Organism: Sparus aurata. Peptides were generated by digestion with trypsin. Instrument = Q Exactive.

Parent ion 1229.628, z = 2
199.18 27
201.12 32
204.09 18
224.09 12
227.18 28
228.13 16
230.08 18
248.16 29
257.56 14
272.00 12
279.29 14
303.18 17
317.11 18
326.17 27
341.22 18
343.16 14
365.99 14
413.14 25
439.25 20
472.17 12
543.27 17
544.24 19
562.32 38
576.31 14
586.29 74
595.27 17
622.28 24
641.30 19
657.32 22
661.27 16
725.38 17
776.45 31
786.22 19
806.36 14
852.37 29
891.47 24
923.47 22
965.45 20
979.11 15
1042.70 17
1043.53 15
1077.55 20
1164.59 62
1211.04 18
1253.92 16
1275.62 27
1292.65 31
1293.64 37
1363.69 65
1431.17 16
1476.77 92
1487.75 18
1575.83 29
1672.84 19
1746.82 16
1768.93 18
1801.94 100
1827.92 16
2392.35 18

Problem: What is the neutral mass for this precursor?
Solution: Neutral mass = 2 × (m/z − 1.00728) = 2457.241 Da.

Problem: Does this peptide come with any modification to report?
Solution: No, nothing to report.

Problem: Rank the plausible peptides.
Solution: LLNDSNPEVLAQSWDTINSITK
Confidence in the match: 99%
Other possibilities: nothing close

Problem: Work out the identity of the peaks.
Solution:
y2 248.16
y5 562.32
y7 776.45
y8 891.47
y9 1077.55
y10 1164.59
y11 1292.65
y12 1363.69
y13 1476.77
y14 1575.83
y16 1801.94
b2 227.18
b3 341.22
b5 543.27
b6 657.32
y11-17 1275.62
b9-17 965.45
a2 199.18
SI internal 201.12
LN internal 228.13
ND internal 230.08
NDS internal 317.11
PEV internal 326.17
LND internal 343.16
PEVL internal 439.25
y11 isotope 1293.64